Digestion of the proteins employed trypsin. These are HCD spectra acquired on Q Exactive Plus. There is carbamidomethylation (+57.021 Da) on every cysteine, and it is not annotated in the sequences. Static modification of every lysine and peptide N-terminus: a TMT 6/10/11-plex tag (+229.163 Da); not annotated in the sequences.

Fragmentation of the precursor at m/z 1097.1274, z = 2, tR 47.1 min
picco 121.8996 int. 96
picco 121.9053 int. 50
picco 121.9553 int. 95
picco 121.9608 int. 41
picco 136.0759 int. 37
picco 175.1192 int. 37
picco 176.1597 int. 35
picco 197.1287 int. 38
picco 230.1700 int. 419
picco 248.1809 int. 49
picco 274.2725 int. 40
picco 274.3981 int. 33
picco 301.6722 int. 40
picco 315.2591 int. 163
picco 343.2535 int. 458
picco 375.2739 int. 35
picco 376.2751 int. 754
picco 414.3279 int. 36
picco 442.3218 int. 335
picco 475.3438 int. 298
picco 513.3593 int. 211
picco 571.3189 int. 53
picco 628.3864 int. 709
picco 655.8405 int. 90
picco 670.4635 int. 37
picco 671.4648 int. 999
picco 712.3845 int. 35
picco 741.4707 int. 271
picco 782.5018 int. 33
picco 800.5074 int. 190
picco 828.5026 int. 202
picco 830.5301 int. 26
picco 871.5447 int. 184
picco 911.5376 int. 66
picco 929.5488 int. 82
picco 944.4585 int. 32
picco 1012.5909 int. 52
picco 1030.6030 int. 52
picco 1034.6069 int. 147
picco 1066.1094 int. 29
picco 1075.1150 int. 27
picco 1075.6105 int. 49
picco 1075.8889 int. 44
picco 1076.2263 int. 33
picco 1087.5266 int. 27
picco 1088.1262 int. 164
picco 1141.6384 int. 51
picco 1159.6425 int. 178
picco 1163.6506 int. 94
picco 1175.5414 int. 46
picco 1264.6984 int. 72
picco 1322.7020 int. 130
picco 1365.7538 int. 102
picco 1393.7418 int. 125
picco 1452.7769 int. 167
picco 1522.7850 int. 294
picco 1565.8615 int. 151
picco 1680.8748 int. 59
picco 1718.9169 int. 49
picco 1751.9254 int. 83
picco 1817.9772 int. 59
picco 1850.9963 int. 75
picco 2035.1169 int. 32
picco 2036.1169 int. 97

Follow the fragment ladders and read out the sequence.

Given a precursor m/z of 1097.1274 and a charge of 2+, the neutral mass equals 2192.240 Da.

y series, read from the C-terminus, beginning at water plus a proton (19.018):
y1 376.2751: +357.2573 = K(+229.16)
y2 475.3438: +99.0687 = V
y4 671.4648: +196.1210 = perhaps P + V (order unknown)
y5 800.5074: +129.0426 = E
y6 871.5447: +71.0373 = A
y7 1034.6069: +163.0622 = Y
y8 1163.6506: +129.0437 = E
y9 1264.6984: +101.0478 = T
y10 1365.7538: +101.0554 = T
y11 1452.7769: +87.0231 = S
y12 1565.8615: +113.0846 = L/I
y13 1680.8748: +115.0133 = D
y14 1751.9254: +71.0506 = A
y15 1850.9963: +99.0709 = V
The whole peptide (MH+) lies 342.25 above the last y ion, matching L/I with the terminal +229.16

b series, N-terminal end first, starting from the mass of a proton (1.007):
b1 343.2535: +342.2462 = L/I with the terminal +229.16
b2 442.3218: +99.0683 = V
b3 513.3593: +71.0375 = A
b4 628.3864: +115.0271 = D
b5 741.4707: +113.0843 = L/I
b6 828.5026: +87.0319 = S
b7 929.5488: +101.0462 = T
b8 1030.6030: +101.0542 = T
b9 1159.6425: +129.0395 = E
b10 1322.7020: +163.0595 = Y
b11 1393.7418: +71.0398 = A
b12 1522.7850: +129.0432 = E
b14 1718.9169: +196.1319 = perhaps P + V (order unknown)
b15 1817.9772: +99.0603 = V
From the final b ion to the whole peptide (MH+ minus water): 357.26 = K(+229.16)

The steps fix LVADLSTTEYAE<196.1319>VK, where a mass stands for residues that they leave open. Any L could be I.

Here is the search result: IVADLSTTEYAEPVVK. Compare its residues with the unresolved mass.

196.1319: PV, 196.121 by calculation
The peptide's calculated mass is 2192.235 Da.

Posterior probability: 99%
Peak annotations:
ion	m/z
immonium Y	136.0759
internal PV	197.1287
tag ion	230.1700
a1	315.2591
b1	343.2535
y1	376.2751
a2	414.3279
b2	442.3218
y2	475.3438
b3	513.3593
b4	628.3864
y4	671.4648
b5	741.4707
y5-18	782.5018
y5	800.5074
b6	828.5026
y6	871.5447
b7-18	911.5376
b7	929.5488
b8-18	1012.5909
b8	1030.6030
y7	1034.6069
p-18^2	1088.1262
b9-18	1141.6384
b9	1159.6425
y8	1163.6506
y9	1264.6984
b10	1322.7020
y10	1365.7538
b11	1393.7418
y11	1452.7769
b12	1522.7850
y12	1565.8615
y13	1680.8748
b14	1718.9169
y14	1751.9254
b15	1817.9772
y15	1850.9963